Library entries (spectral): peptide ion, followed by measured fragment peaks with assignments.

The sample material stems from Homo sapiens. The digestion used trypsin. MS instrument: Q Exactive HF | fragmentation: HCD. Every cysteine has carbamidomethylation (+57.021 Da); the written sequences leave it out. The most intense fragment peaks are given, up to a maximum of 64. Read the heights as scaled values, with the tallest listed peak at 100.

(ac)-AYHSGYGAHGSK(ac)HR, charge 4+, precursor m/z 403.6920
626.338=100 [y5];
599.788=49 [y11^2];
382.201=48 [y6^2];
301.129=47 [int YH];
256.274=38;
446.226=29 [y8^2];
284.103=23;
569.314=21 [y4];
763.394=19 [y6];
559.320=17;
273.134=17 [int YH-CO];
214.453=15;
500.236=15 [y13^3];
556.268=14 [y10^2];
573.240=14;
228.112=12;
445.882=12 [y12^3];
313.671=12 [y5^2];
248.113=12;
343.210=12;
482.281=12 [y3];
312.180=12 [y2];
527.761=12 [y9^2];
255.138=12 [y6^3];
545.244=11;
439.880=11;
446.546=9;
540.222=9 [b5-H2O];
590.782=9 [y11-H2O^2];
891.457=9 [y8];
677.237=9;
609.315=9 [y5-NH3];
558.233=8 [b5];
334.914=8;
428.710=8;
488.563=7;
373.190=7 [y6-H2O^2];
272.171=7;
327.153=7;
270.152=7;
387.188=7;
584.409=7;
266.122=7 [int GAH];
384.672=7;
369.651=6;
452.227=6 [int HGSK(ac)];
500.911=6;
400.200=6 [y11^3];
483.278=6;
483.199=6 [b4-H2O];
225.098=6 [int HS];
335.160=5;
352.178=5 [y9^3];
753.434=5;
466.117=5
Assignment confidence: very strong, 99%

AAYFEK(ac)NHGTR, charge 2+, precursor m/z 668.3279
1030.496=100 [y8];
359.026=90;
883.431=69 [y7];
754.392=46 [y6];
213.882=45;
597.289=41 [y9^2];
584.290=37 [y5];
584.514=33;
1193.565=32 [y9];
515.753=31 [y8^2];
213.862=29;
313.975=27;
294.998=24;
255.905=24
Assignment confidence: very strong, 99%

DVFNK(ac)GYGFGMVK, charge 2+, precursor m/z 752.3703
638.327=100 [y6];
213.841=99;
215.103=98 [b2];
858.415=82 [y8];
1028.527=73 [y9];
646.330=61 [b5];
584.475=50;
434.244=47 [y4];
1142.572=46 [y10];
801.395=45 [y7];
273.074=39
Assignment confidence: very strong, 99%